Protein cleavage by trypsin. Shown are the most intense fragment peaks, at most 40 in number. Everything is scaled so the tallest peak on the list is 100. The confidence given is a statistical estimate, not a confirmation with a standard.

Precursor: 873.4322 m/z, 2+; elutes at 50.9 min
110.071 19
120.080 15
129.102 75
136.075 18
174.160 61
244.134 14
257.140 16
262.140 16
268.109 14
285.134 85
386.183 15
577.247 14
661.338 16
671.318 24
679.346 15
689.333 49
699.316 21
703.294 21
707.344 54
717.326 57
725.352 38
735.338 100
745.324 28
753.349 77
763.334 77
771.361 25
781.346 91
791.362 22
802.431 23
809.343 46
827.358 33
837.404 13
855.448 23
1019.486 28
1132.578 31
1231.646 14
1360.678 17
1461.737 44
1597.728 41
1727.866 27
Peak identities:
  110.07 Imm-H
  120.08 Imm-F
  129.10 y1-H2O
  244.13 y2-H2O
  257.14 a2
  262.14 y2
  285.13 b2
  386.18 b3
  577.25 y5
  1019.49 y9
  1132.58 y10
  1231.65 y11
  1360.68 y12
  1461.74 y13
First choice: FHTEVLSELLEADDK
Confidence: very high
Chemical formula: C77H120N18O28
Theoretical neutral mass: 1744.8519 Da
Precursor mass error: -1.2 ppm
Share of listed intensity explained: 28%
Observed mass: 1744.850 Da
Residues the ladder does not order: F1-H2, S7-L10, E11-D13, D14-K15